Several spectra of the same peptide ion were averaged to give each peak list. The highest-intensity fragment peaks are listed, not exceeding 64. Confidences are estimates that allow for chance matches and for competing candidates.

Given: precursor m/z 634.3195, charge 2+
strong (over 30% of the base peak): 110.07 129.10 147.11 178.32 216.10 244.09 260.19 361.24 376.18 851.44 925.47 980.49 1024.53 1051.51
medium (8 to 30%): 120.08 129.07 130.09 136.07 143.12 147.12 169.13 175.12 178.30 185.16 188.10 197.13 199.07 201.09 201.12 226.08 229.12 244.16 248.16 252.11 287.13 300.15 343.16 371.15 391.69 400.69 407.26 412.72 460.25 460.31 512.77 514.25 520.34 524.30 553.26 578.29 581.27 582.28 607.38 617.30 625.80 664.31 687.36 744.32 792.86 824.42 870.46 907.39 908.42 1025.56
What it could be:
1. NEVTHYYLTK, almost certain, 99%
Calculated monoisotopic mass: 1266.6245 Da
Matched intensity: 48%
Backbone bonds with an ion: 8 of 9
From protein: Multidrug efflux pump subunit AcrB (acrB, P31224)
Protein positions: 592-601
Protein's organism: Escherichia coli
Matched peaks:
110.07: immonium H
129.10: y1-H2O
130.09: y1-NH3
136.07: immonium Y
147.11: y1
201.12: int(VT)
216.10: a2
226.08: b2-H2O
229.12: int(EV)
244.09: b2
248.16: y2
343.16: b3
361.24: y3
412.72: y6(2+)
512.77: y8(2+)
524.30: y4
553.26: a5
581.27: b5
625.80: parent-NH3(2+)
687.36: y5
744.32: b6
824.42: y6
907.39: b7
925.47: y7
1024.53: y8

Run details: The origin of the sample is Escherichia coli. These are HCD spectra.